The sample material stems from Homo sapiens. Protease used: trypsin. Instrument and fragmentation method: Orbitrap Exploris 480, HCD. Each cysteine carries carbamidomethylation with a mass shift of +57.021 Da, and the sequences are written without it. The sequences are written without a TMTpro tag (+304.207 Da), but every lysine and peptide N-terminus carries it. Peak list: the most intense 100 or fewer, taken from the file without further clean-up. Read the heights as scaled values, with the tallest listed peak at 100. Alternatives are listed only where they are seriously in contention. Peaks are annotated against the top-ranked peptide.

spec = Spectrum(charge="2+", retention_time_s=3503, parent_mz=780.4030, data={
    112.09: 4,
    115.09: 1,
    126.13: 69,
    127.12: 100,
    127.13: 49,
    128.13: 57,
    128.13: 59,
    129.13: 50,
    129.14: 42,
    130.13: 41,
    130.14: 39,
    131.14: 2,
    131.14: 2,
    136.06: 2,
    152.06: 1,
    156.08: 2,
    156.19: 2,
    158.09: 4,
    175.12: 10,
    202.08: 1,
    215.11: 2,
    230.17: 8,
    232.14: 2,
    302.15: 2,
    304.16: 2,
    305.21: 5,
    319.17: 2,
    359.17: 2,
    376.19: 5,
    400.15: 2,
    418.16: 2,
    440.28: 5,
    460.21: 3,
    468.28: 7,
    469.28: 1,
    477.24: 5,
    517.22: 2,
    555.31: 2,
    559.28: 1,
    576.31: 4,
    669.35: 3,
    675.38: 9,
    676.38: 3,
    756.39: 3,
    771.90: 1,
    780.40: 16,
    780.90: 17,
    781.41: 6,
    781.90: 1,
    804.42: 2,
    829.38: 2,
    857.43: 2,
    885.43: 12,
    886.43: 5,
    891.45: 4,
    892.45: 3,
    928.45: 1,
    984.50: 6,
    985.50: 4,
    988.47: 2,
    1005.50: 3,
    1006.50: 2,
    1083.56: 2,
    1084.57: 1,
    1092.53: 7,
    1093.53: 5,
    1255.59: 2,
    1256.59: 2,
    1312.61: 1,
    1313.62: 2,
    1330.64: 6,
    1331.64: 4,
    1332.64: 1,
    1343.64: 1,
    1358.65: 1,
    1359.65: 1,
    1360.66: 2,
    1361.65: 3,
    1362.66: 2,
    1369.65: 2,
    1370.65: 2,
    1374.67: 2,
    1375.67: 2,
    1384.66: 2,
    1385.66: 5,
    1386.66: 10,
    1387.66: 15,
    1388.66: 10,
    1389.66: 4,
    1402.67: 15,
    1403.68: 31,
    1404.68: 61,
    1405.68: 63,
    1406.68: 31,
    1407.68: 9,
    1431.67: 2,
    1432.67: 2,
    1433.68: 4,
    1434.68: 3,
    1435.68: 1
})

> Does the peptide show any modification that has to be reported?
No, there is none to report.

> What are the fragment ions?
175.12 = y1 +R | 232.14 = y2 +G | 319.17 = y3 +S | 376.19 = y4 +G | 477.24 = y5 +T | 576.31 = y6 +V | 675.38 = y7 +V | 804.42 = y8 +E | 891.45 = y9 +S | 1005.50 = y10 +N | 1092.53 = y11 +S | 468.28 = b1 +Y | 555.31 = b2 +S | 669.35 = b3 +N | 756.39 = b4 +S | 885.43 = b5 +E | 984.50 = b6 +V | 1083.56 = b7 +V | 158.09 = y1-NH3 | 215.11 = y2-NH3 | 302.15 = y3-NH3 | 359.17 = y4-NH3 | 460.21 = y5-NH3 | 559.28 = y6-NH3 | 988.47 = y10-NH3 | 440.28 = a1 | 857.43 = a5 | 780.40 = precursor++ | 202.08 = int. GSG | 418.16 = int. SNSE | 112.09 = imm. R-NH3 | 305.21 = whole tag | 126.13 = reporter | 127.12 = reporter | 127.13 = reporter | 128.13 = reporter | 128.13 = reporter | 129.13 = reporter | 129.14 = reporter | 130.13 = reporter | 130.14 = reporter | 131.14 = reporter | 131.14 = reporter | 469.28 = b1 M+1 | 676.38 = y7 M+1 | 780.90 = precursor++ M+1 | 781.41 = precursor++ M+2 | 886.43 = b5 M+1 | 892.45 = y9 M+1 | 985.50 = b6 M+1 | 1006.50 = y10 M+1 | 1084.57 = b7 M+1 | 1093.53 = y11 M+1

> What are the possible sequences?
YSNSEVVTGSGR
Est. probability: 0.99
Runners-up: none close

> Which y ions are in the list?
y1, y2, y3, y4, y5, y6, y7, y8, y9, y10 and y11.

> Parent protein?
Cytoplasmic FMR1-interacting protein 1 (CYFIP1, Q7L576), residues 366 to 377.